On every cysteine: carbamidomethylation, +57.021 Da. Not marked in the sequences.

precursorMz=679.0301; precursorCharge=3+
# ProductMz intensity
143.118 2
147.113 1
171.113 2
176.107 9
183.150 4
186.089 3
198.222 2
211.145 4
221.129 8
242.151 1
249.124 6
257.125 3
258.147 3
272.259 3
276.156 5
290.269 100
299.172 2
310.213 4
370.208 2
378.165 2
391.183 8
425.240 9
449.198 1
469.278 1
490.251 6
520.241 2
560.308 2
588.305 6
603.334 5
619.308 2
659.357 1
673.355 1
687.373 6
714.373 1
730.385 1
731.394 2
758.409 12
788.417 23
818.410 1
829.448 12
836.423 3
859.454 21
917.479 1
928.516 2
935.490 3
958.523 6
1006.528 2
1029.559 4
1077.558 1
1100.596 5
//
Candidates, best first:
- FTPIVDYVAAVAGQLVDEK (confident, 99%)
Mods: none | Molecular formula: C94H147N21O29 | Calculated monoisotopic mass: 2034.0674 Da | Precursor error: +0.5 ppm | Explained intensity: 48% | Backbone bonds with an ion: 14 of 18 | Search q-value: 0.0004 | Source protein: Elongation factor 3 (SMACR_03040, A0A8S8ZNZ7) | Species: Sordaria macrospora | Observed mass: 2034.068 Da
Annotated peaks:
147.113,y(1)+
221.129,a(2)+
242.151,internal VAA
249.124,b(2)+
257.125,internal AGQ
258.147,y(2)-H2O+
276.156,y(2)+
299.172,internal GQL
310.213,internal PIV
370.208,internal AGQL
378.165,internal VDY
391.183,y(3)+
425.240,internal PIVD
490.251,y(4)+
588.305,internal PIVDY
603.334,y(5)+
673.355,b(6)+
687.373,internal PIVDYV
714.373,y(6)-NH3+
731.394,y(6)+
788.417,y(7)+
818.410,b(7)-H2O+
836.423,b(7)+
859.454,y(8)+
917.479,b(8)-H2O+
935.490,b(8)+
958.523,y(9)+
1006.528,b(9)+
1029.559,y(10)+
1077.558,b(10)+
1100.596,y(11)+

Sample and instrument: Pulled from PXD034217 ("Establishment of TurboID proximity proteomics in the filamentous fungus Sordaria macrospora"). Origin (species): Sordaria macrospora. The sample: material: mycelium; medium: Sordaria Westergaard's medium with 50 nM biotin and 40 mg/L arginine; time: 4 days growth; treatment: biotin boost 10 µM, 30 min; extract: biotin affinity purification (Strep-Tactin). The peptides result from digestion with trypsin. Tandem mass spectra were obtained on Q Exactive HF. Fragments with a clear isotope pattern were recalculated as singly charged ions.